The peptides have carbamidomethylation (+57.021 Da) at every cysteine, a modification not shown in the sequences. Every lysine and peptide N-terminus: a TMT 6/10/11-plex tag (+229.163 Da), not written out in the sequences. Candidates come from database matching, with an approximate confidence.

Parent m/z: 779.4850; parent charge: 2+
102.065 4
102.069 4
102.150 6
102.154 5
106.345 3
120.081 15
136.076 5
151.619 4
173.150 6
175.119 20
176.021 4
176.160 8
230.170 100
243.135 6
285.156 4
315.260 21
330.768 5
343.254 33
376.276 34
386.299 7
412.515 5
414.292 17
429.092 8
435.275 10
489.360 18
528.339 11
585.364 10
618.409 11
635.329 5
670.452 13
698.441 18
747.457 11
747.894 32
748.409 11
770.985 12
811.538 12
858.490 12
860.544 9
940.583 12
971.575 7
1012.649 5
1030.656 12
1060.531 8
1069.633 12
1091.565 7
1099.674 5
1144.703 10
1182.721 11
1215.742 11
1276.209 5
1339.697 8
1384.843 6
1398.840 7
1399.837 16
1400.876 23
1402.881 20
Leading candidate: LANGLLEELK
Conf.: firm
Next best: none found
Modified residues: only the fixed ones | Calculated mass: 1556.9543 Da | Bond coverage: 9 of 9 | Protein: Stalled ribosome sensor GCN1 (Gcn1, F1LRI5) | Residues: 600-609 | Taxon: Rattus norvegicus | Measured neutral mass: 1556.955 Da | Order not fixed by the main ion series: none
Peak assignments: 376.28 = y1, 489.36 = y2, 618.41 = y3, 747.46 = y4, 860.54 = y5, 1030.66 = y7, 1144.70 = y8, 1215.74 = y9, 343.25 = b1, 414.29 = b2, 528.34 = b3, 585.36 = b4, 698.44 = b5, 811.54 = b6, 940.58 = b7, 1069.63 = b8, 1182.72 = b9, 1012.65 = y7-H2O, 315.26 = a1, 386.30 = a2, 670.45 = a5, 770.99 = prec-NH3++

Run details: The sample was taken from Rattus norvegicus. Recorded for this sample: strain: INS-1E; material: cell lysate; medium: Krebs-Ringer bicarbonate HEPES buffer; multiplexed conditions: high glucose 16.7 mM and low glucose 2.5 mM at 5, 30 and 60 min. The peptides result from digestion with trypsin. Source instrument: LTQ Orbitrap Elite.